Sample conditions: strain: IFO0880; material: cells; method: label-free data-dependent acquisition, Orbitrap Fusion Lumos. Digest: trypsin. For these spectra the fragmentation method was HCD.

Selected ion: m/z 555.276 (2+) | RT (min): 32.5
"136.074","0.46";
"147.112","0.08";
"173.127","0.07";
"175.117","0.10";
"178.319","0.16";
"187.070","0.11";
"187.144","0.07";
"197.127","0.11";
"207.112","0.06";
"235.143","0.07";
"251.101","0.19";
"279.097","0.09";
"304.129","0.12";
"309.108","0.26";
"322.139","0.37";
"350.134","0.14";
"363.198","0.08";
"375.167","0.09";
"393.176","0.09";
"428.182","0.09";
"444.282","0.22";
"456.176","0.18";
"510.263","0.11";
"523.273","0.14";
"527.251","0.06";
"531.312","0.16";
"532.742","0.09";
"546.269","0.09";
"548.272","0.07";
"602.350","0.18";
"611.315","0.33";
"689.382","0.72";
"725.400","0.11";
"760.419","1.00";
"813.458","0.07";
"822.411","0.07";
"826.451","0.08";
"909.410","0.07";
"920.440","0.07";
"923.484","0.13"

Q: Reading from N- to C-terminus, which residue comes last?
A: It is lysine (K).

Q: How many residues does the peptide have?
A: 11 residues long.

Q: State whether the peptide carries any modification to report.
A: No, nothing to report.

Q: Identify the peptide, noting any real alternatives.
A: ADYASASPSLK
Assignment confidence: confident

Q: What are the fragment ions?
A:
Imm-Y 136.074
y1 147.112
b2 187.070
int(DY-CO) 251.101
int(DY) 279.097
a3 322.139
b3 350.134
int(YASA) 393.176
y4 444.282
y5 531.312
parent-H2O 2+ 546.269
y6 602.350
y7 689.382
y8 760.419
y9 923.484